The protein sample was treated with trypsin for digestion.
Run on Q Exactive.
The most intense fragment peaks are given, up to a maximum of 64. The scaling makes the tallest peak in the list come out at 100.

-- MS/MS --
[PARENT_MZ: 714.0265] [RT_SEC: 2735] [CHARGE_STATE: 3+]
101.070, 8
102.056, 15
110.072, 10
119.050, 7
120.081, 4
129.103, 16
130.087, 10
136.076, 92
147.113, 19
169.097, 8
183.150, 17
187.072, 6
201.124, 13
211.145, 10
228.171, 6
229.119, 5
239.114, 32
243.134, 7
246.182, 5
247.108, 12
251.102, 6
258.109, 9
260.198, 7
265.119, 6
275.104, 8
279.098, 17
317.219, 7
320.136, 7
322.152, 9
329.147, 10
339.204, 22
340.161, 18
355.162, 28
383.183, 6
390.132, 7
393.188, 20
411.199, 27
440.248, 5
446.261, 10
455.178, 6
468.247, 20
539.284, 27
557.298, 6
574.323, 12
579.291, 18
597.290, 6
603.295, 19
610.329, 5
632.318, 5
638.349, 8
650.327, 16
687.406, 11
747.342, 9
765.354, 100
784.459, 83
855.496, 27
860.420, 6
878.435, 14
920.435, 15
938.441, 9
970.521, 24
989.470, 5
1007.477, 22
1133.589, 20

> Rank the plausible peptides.
THTAPAADIEYDAPLQEAVK (0.99)

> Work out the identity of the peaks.
101.070 → Q immonium
102.056 → E immonium
110.072 → H immonium
129.103 → y1-H2O+
130.087 → y1-NH3+
136.076 → Y immonium
147.113 → y1+
169.097 → AP internal
183.150 → PL-CO internal
187.072 → AD internal
201.124 → DI-CO internal
211.145 → PL internal
228.171 → y2-H2O+
229.119 → DI internal
239.114 → b2+
243.134 → IE internal
246.182 → y2+
251.102 → YD-CO internal
258.109 → QE internal
279.098 → YD internal
317.219 → y3+
322.152 → b3-H2O+
329.147 → QEA internal
339.204 → PLQ internal
340.161 → b3+
355.162 → PAAD internal
383.183 → b8++
393.188 → b4-H2O+
411.199 → b4+
446.261 → y4+
468.247 → PLQE internal
539.284 → PLQEA internal
557.298 → y5-NH3+
574.323 → y5+
579.291 → b6+
597.290 → PAADIE internal
632.318 → b7-H2O+
638.349 → PLQEAV internal
650.327 → b7+
687.406 → y6+
747.342 → b8-H2O+
765.354 → b8+
784.459 → y7+
855.496 → y8+
860.420 → b9-H2O+
878.435 → b9+
970.521 → y9+
989.470 → b10-H2O+
1007.477 → b10+
1133.589 → y10+